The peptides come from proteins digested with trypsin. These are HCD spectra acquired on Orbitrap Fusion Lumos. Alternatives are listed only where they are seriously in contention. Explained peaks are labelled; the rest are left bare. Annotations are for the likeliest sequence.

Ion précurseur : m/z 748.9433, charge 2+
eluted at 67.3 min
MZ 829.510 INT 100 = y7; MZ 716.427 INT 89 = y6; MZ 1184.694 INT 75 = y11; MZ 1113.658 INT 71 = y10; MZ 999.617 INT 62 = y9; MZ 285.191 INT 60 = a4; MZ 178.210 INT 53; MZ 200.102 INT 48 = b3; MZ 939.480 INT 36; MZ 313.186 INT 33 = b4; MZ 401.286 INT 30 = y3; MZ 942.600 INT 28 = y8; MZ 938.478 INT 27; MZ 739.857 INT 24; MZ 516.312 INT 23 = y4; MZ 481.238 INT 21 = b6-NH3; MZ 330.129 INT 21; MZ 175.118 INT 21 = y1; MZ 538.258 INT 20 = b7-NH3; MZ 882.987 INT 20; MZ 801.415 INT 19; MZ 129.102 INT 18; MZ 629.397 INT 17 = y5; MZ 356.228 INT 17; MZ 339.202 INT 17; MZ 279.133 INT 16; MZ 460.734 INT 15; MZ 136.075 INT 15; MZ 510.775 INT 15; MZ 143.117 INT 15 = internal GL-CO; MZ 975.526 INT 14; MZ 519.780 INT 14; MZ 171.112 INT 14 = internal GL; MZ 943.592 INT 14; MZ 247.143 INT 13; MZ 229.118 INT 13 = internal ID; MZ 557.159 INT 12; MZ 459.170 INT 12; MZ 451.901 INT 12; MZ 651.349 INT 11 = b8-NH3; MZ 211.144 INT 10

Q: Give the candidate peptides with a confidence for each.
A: AAGLANGLLSIDLLR, 99%

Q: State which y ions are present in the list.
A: y1, y3, y4, y5, y6, y7, y8, y9, y10 and y11.

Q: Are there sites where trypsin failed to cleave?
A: Missed cleavages: none.

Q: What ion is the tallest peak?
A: Peak at m/z 829.510, assigned y7: the last 7 residues (LSIDLLR), charge 1+.